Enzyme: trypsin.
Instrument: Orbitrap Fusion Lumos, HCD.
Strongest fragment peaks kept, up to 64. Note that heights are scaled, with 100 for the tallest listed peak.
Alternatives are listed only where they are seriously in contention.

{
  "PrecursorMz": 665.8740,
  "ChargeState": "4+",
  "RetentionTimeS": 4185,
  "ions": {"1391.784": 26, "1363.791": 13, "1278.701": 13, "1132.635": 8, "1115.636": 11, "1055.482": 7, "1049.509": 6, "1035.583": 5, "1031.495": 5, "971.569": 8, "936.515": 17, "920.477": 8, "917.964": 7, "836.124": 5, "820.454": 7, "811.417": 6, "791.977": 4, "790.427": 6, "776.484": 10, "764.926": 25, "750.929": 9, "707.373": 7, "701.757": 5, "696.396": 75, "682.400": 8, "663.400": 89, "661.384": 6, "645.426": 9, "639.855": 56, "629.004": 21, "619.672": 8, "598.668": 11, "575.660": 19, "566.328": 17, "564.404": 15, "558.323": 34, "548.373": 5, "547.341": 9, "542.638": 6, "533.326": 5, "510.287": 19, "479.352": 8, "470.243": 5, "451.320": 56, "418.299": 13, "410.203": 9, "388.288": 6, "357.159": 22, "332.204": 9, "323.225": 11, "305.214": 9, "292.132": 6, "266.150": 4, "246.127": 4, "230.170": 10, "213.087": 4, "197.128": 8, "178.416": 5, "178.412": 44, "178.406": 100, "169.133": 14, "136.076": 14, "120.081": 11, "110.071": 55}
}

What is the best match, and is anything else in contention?
(tmtpro)-RPIELSDYIHPVC(cam)LPDK(tmtpro) 99%

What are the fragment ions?
110.071: Imm-H
136.076: Imm-Y
169.133: int PV-CO
197.128: int PV
213.087: int PD
305.214: whole tag
332.204: y3++
357.159: int PVC(cam)
451.320: y1
470.243: int PVC(cam)L
510.287: b10+++
542.638: b11+++
558.323: b7++
575.660: b12+++
629.004: b13+++
639.855: b8++
663.400: y3
696.396: b9++
764.926: b10++
776.484: y4
936.515: y5
1035.583: y6
1115.636: b7
1132.635: y7
1278.701: b8
1363.791: a9
1391.784: b9

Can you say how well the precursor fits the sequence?
The mass error is +0.6 ppm, as the calculated m/z is 665.8736.